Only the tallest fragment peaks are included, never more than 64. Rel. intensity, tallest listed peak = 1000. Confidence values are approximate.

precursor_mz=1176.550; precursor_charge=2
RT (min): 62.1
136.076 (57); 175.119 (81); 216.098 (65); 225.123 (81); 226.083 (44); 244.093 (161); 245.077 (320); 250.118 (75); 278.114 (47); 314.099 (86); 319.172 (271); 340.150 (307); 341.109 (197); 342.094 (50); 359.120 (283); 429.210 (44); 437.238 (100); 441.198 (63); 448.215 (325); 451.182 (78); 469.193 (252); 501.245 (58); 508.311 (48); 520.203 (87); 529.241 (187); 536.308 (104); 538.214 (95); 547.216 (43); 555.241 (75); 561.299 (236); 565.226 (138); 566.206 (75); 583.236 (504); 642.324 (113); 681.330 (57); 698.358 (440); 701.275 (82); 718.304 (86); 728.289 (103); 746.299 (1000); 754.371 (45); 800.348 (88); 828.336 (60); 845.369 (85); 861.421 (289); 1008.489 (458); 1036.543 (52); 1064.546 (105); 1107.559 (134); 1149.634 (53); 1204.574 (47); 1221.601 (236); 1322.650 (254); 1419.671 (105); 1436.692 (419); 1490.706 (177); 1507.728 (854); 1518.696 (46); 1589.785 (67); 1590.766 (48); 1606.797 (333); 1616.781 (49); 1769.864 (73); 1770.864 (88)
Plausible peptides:
  (pyro)-QLDENYVANTNVFYHIEGSR (0.99)
Modifications: cyclisation to pyroglutamate on the N-terminus; Molecular formula: C104H150N28O35; Matched intensity: 85%; Protein match: Phosphatidylinositol 3,4,5-trisphosphate-dependent Rac exchanger 1 protein (PREX1, Q8TCU6); Position in protein: 1415-1434; Species: Homo sapiens; Measured neutral mass: 2351.085 Da
Ion assignments:
imm Y 136.076
y1 175.119
int(NT) 216.098
b2 225.123
int(EN-18) 226.083
int(EN) 244.093
int(DE) 245.077
int(NY-28) 250.118
int(NY) 278.114
y3 319.172
b3 340.150
int(DEN-18) 341.109
int(DEN) 359.120
int(NTNV) 429.210
a4 441.198
y4 448.215
b4-18 451.182
b4 469.193
a5 555.241
y5 561.299
b5-18 565.226
b5-17 566.206
b5 583.236
y6-17 681.330
y6 698.358
a6 718.304
b6-18 728.289
b6 746.299
y13(2+) 754.371
b7-17 828.336
b7 845.369
y7 861.421
y8 1008.489
y9 1107.559
y10-17 1204.574
y10 1221.601
y11 1322.650
y12-17 1419.671
y12 1436.692
y13-17 1490.706
y13 1507.728
y14 1606.797
y15 1769.864
y15 13C 1770.864

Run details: The sample was taken from Homo sapiens. The sample: clinical group: histologically normal; time: adult; material: monocytes; extract: basic reversed-phase peptide fractionation; method: basic reversed-phase fractionation, LTQ Orbitrap Elite; fraction: 14. The peptides result from digestion with trypsin. How were the ions fragmented? By HCD.